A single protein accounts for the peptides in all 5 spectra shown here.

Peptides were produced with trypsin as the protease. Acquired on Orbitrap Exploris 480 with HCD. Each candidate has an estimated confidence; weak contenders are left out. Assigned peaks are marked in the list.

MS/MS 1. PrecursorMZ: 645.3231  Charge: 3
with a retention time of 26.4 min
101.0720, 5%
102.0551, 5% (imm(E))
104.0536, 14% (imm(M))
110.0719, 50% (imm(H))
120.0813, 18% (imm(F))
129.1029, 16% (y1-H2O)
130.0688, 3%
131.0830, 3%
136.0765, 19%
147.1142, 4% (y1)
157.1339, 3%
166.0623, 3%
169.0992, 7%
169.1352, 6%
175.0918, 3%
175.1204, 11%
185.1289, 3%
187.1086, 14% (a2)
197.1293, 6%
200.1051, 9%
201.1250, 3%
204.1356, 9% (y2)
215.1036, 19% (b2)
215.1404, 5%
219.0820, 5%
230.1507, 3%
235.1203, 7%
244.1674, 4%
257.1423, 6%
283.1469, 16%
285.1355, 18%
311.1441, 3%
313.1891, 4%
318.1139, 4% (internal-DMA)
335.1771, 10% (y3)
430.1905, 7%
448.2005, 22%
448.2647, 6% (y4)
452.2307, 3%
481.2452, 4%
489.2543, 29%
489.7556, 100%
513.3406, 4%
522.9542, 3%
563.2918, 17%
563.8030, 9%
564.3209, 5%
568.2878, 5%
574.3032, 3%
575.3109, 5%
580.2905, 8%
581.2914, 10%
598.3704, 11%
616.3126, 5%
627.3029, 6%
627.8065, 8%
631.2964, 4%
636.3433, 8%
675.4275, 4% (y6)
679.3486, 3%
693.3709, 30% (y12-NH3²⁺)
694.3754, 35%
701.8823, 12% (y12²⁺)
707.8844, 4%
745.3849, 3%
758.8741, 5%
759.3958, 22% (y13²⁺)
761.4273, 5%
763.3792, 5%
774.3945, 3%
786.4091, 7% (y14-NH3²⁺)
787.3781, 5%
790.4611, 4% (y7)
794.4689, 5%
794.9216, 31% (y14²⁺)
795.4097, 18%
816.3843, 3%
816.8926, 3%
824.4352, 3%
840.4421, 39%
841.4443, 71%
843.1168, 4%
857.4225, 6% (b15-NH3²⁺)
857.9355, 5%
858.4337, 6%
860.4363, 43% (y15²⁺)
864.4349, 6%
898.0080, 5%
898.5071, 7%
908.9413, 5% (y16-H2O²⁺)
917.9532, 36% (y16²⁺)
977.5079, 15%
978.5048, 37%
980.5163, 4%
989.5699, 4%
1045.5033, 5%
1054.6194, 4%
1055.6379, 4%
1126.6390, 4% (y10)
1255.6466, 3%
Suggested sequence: VDMADFEHAKDKVLMGK [near certain, 99%]
Likely also present: YFHFLQNYR (2+), giving y1 175.1204, b3 448.2005, y3 452.2307, y4 580.2905, y6 840.4421, y7 977.5079

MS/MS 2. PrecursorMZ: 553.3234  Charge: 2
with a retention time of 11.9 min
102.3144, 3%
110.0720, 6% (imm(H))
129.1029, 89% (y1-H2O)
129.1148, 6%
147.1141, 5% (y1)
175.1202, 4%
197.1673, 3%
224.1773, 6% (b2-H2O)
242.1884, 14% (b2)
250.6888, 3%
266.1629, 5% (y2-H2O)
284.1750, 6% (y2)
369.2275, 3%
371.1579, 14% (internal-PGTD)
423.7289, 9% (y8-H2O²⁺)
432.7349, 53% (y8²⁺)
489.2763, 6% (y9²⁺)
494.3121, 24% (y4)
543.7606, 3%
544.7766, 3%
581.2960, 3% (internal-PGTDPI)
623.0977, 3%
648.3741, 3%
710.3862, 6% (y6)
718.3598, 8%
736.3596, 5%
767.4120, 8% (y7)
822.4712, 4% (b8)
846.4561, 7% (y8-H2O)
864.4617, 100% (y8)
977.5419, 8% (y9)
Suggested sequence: KLPGTDPIHK [near certain, 99%]

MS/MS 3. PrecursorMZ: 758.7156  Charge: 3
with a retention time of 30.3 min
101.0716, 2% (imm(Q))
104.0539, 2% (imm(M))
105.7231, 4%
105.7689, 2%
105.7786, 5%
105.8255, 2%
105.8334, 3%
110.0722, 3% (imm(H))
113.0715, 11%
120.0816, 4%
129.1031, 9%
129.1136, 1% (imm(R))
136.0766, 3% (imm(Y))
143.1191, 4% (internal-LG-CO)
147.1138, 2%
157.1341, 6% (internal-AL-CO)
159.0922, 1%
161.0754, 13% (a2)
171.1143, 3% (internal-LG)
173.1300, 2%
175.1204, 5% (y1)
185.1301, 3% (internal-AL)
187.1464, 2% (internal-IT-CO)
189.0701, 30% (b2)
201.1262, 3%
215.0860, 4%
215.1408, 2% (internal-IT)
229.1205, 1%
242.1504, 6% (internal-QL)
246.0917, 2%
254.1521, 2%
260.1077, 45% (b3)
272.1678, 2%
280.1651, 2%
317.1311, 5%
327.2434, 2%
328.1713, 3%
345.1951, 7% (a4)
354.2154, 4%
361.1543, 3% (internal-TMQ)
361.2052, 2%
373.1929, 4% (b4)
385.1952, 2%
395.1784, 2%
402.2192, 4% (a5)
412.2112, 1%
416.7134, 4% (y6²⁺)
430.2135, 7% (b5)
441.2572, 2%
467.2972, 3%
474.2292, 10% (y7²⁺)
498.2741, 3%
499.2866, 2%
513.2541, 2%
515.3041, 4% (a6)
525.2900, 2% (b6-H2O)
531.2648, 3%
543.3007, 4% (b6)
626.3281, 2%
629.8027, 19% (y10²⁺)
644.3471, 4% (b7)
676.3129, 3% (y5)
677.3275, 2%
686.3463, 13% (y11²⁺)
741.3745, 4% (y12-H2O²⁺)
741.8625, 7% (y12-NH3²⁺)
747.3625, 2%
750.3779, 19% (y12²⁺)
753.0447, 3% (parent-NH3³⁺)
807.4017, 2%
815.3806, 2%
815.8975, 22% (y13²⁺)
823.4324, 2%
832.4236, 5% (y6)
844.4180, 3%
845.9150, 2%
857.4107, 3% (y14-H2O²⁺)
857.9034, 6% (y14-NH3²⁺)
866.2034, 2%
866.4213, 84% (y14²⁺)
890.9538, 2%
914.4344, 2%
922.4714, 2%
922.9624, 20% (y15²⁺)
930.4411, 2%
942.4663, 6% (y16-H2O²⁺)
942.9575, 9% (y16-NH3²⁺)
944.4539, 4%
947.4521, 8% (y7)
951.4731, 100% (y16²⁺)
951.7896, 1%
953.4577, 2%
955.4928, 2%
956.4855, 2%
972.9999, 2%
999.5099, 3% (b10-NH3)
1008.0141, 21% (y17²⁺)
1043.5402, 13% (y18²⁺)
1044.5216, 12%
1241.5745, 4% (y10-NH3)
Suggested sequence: GMALGITMQLPVDDRHNYSR [near certain, 99%]

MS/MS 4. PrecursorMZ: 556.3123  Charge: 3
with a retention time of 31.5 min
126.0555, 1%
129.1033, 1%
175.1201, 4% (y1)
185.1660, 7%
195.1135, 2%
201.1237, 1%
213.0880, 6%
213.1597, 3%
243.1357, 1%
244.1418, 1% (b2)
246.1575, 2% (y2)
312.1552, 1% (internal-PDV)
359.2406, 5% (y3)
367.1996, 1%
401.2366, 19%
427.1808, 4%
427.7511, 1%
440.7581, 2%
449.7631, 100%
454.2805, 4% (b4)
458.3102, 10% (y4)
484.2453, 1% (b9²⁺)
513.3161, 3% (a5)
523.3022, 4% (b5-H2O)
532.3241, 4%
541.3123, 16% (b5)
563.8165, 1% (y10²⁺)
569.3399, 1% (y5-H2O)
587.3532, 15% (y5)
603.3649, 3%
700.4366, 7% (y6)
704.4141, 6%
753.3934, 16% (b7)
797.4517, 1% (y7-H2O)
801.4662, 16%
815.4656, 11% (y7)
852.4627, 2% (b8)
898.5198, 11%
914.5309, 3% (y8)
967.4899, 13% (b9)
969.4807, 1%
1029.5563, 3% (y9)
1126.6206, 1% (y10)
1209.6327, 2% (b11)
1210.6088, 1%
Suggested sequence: RSPLSPDVDLEVLAR [near certain, 99%]
Likely also present: LVPPTAPFLR (2+), giving b2 213.1597, y4 532.3241, y5 603.3649, y6 704.4141, y7 801.4662, y8 898.5198

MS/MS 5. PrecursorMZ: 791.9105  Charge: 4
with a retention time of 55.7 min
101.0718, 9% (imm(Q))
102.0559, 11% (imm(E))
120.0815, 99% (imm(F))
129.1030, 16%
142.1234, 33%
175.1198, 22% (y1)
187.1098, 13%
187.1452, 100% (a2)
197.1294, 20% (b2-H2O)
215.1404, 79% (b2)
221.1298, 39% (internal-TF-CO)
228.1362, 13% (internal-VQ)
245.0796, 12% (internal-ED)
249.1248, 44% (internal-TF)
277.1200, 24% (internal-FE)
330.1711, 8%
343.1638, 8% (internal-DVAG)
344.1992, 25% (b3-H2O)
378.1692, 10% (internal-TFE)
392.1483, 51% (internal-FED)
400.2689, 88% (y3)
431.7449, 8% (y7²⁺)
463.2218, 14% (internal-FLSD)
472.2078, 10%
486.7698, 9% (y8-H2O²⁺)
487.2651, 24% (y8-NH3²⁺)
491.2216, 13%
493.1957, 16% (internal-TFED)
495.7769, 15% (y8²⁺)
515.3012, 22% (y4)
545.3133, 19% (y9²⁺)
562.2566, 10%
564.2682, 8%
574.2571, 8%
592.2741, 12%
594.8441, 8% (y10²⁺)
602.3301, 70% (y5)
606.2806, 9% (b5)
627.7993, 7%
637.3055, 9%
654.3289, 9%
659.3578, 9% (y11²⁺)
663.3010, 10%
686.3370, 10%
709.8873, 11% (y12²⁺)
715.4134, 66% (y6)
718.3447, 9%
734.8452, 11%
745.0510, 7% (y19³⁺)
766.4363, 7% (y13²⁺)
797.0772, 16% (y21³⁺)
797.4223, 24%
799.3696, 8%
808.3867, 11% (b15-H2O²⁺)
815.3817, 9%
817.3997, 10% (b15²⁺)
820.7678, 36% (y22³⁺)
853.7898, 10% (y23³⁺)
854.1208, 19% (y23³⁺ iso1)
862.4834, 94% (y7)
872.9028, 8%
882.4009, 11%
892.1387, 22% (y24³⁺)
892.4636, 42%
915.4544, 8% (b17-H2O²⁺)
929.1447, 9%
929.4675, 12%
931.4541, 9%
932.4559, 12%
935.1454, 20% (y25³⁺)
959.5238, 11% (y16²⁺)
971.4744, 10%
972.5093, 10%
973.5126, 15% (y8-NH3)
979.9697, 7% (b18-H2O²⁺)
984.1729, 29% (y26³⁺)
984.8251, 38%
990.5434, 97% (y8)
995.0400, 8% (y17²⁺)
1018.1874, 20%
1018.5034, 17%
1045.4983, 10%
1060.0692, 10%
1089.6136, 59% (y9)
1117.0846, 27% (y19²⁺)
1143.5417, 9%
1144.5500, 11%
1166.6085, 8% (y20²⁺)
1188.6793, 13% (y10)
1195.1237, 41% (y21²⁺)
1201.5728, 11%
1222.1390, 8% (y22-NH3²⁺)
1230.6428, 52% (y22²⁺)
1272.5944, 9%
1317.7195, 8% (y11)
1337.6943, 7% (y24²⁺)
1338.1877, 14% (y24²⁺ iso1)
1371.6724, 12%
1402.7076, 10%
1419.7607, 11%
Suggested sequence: ITFEDVAGVDEAKEELTEVVQFLSDPKR [near certain, 99%]

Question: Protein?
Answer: ATP-dependent zinc metalloprotease FtsH (ftsH, A0A4V0YQY1, Solidesulfovibrio carbinolicus).

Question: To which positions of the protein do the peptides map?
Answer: ITFEDVAGVDEAKEELTEVVQFLSDPKR (150-177), RSPLSPDVDLEVLAR (338-352), VDMADFEHAKDKVLMGK (381-397), KLPGTDPIHK (425-434), GMALGITMQLPVDDRHNYSR (441-460).

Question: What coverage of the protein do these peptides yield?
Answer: Coverage by residue: 90 of 675 (13%).